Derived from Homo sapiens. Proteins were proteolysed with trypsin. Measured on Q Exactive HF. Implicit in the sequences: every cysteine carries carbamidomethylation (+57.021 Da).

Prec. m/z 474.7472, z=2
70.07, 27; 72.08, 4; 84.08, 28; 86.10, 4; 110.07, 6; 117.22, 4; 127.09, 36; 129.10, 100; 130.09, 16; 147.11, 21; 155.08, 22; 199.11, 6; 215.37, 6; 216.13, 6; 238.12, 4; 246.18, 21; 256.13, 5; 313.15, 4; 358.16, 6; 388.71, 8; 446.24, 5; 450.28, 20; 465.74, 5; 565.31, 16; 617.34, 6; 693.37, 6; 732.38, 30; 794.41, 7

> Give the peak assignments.
147.11 (y1 +K) | 450.28 (y3 +FR) | 565.31 (y4 +D) | 693.37 (y5 +Q) | 794.41 (y6 +T) | 446.24 (y7++ +P) | 155.08 (b2 +GP) | 256.13 (b3 +T) | 129.10 (y1-H2O) | 130.09 (y1-NH3) | 388.71 (y6-H2O++) | 238.12 (b3-H2O) | 127.09 (a2) | 465.74 (precursor-H2O++) | 199.11 (internal PT) | 70.07 (imm. P) | 84.08 (imm. K-NH3)

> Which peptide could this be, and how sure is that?
GPTQDFRK - 0.99

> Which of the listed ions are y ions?
y1, y3, y4, y5, y6 and y7.

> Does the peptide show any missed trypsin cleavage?
1, located after R7.

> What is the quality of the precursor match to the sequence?
m/z (calc) = 474.7485; error = -2.8 ppm.

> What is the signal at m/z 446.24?
m/z 446.24 represents y7++, namely the last 7 residues (PTQDFRK), charge 2+.